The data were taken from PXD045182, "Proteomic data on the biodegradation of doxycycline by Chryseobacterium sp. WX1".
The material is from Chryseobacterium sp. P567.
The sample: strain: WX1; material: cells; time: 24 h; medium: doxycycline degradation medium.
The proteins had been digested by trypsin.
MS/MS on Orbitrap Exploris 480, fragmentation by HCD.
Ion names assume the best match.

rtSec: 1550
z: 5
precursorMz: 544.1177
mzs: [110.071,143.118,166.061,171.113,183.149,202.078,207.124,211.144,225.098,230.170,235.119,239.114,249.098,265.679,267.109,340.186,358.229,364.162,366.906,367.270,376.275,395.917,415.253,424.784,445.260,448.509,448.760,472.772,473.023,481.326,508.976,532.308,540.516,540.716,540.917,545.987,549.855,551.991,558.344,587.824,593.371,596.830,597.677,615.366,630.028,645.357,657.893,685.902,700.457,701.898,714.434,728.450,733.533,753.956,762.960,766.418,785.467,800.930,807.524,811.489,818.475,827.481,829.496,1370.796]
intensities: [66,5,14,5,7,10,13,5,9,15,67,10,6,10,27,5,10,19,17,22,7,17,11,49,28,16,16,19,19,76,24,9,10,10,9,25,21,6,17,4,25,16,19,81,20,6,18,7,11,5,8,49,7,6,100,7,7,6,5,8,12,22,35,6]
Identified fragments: 376.275: y1 +K[TMT6plex], 733.533: y2 +K[TMT6plex], 367.270: y2++, 424.784: y3++ +D, 481.326: y4++ +I, 549.855: y5++ +H, 366.906: y5+++, 593.371: y6++ +S, 395.917: y6+++, 657.893: y7++ +E, 714.434: y8++ +L, 762.960: y9++ +P, 508.976: y9+++, 827.481: y10++ +E, 551.991: y10+++, 597.677: y11+++ +H, 630.028: y12+++ +P, 358.229: b1 +[TMT6plex]-Q, 445.260: b2 +S, 558.344: b3 +I, 615.366: b4 +G, 728.450: b5 +L, 829.496: b6 +T, 532.308: b8++ +PH, 596.830: b9++ +E, 645.357: b10++ +P, 701.898: b11++ +L, 766.418: b12++ +E, 753.956: y9-H2O++, 818.475: y10-H2O++, 811.489: b6-H2O, 587.824: b9-H2O++, 800.930: b13-H2O++, 700.457: a5, 540.516: prec-H2O^5, 540.716: prec-NH3^5, 143.118: int(IG-CO), 171.113: int(IG), 183.149: int(PL-CO), 207.124: int(PH-CO), 211.144: int(PL), 225.098: int(SH), 235.119: int(PH), 239.114: int(HE-CO), 249.098: int(HE-H2O), 267.109: int(HE), 340.186: int(EPL), 364.162: int(PHE), 110.071: immonium H, 230.170: tag ion, 540.917: prec-NH3^5 isotope
Peptide: [TMT6plex]-QSIGLTPHEPLESHIDK[TMT6plex]K[TMT6plex]
P(correct): 99%
Molecular formula: C113[13C]12H205N28[15N]3O35
Bonds covered: 17 of 17
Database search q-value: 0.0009
Neutral mass: 2715.552 Da
Cleavage: one end was not made by the enzyme